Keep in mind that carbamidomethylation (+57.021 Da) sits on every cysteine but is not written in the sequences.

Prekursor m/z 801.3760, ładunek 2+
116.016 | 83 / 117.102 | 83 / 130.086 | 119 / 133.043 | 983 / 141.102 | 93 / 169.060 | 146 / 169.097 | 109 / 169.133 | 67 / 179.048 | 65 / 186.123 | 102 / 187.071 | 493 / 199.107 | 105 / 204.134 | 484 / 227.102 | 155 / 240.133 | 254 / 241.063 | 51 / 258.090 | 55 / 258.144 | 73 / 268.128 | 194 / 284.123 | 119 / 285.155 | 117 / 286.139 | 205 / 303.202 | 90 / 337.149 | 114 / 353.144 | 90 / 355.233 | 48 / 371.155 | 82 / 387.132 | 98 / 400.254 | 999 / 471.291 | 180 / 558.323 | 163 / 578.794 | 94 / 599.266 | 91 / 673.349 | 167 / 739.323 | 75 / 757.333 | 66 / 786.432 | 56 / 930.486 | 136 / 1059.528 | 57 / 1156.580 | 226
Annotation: -
Suggested sequence: no confident match
Measured neutral mass: 1600.737 Da

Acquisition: This sample is of Rattus norvegicus origin. Conditions of this sample: method: nanoLC-MS/MS, data-dependent acquisition, label-free. The protein sample was treated with trypsin for digestion.